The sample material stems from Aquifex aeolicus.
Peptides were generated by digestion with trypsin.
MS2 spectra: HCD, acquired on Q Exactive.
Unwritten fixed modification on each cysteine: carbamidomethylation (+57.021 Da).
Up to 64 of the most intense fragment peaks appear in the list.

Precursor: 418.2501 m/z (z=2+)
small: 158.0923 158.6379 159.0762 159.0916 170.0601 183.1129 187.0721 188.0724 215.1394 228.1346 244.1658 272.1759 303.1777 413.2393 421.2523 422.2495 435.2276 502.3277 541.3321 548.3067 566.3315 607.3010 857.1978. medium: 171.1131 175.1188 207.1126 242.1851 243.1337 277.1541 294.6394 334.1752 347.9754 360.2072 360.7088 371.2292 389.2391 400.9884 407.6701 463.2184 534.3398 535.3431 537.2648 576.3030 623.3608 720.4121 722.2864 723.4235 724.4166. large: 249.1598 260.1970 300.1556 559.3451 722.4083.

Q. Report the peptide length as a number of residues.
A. Residues: 7.

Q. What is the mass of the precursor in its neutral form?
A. 834.486 Da, which is the difference m/z − 1.00728 multiplied by 2.

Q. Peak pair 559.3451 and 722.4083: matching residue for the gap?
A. The interval measures 163.0632 and matches tyrosine (Y), residue mass 163.0633.

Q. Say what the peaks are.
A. 260.1970 y2; 389.2391 y3; 502.3277 y4; 559.3451 y5; 722.4083 y6; 277.1541 b2; 334.1752 b3; 576.3030 b5; 242.1851 y2-H2O; 371.2292 y3-H2O; 541.3321 y5-H2O; 249.1598 a2; 548.3067 a5; 171.1131 internal-GI; 215.1394 internal-IE-CO; 243.1337 internal-IE; 300.1556 internal-GIE; 413.2393 internal-GIEL; 463.2184 internal-YGIE

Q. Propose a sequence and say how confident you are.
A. LYGIELK
Confidence in the match: firm, 99%
Alternative assignments: n/a

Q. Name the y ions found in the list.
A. y2, y3, y4, y5 and y6.

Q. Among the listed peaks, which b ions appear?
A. b2, b3 and b5.

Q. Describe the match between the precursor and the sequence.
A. Calculation gives m/z 418.2498, hence an error of +0.6 ppm.

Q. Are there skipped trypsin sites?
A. Count: 0.